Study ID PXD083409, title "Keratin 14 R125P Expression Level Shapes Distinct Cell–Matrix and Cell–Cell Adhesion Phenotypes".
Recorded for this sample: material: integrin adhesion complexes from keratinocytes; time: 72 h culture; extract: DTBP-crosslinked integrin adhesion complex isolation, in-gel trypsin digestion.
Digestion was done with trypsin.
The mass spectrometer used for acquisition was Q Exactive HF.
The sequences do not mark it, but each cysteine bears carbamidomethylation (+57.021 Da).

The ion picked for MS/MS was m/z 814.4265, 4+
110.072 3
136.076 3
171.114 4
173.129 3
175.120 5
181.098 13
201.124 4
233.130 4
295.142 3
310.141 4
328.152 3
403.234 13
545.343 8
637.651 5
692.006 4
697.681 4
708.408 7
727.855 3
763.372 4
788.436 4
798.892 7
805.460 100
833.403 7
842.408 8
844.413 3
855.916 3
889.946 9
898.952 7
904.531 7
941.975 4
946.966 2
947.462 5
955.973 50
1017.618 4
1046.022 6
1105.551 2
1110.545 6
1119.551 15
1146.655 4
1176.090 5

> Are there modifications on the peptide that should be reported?
No, none.

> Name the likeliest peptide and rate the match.
VTNNMQRPGFATHAASINPTELVPYGLSLR (very high)

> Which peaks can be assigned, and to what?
{"y7": 805.460, "b18++": 955.973, "b21++": 1119.551, "y7++": 403.234, "b17-H2O++": 889.946, "b16++": 842.408, "y5": 545.343, "b15++": 798.892, "y8": 904.531, "b17++": 898.952, "b16-H2O++": 833.403, "y6": 708.408, "b20-H2O++": 1046.022, "b21-H2O++": 1110.545, "y1": 175.120, "b18-NH3++": 947.462, "b22++": 1176.090, "b18+++": 637.651, "b14++": 763.372, "internal GL": 171.114, "internal PTE-H2O": 310.141, "b2": 201.124, "y7-NH3": 788.436, "y9": 1017.618, "y10": 1146.655, "internal PTE": 328.152, "b7": 844.413, "a2": 173.129, "immonium Y": 136.076, "immonium H": 110.072, "b13++": 727.855, "b18-H2O++": 946.966}

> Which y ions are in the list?
y1, y5, y6, y7, y8, y9 and y10.

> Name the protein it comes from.
Integrin beta-4 (ITGB4, P16144), residues 794 to 823.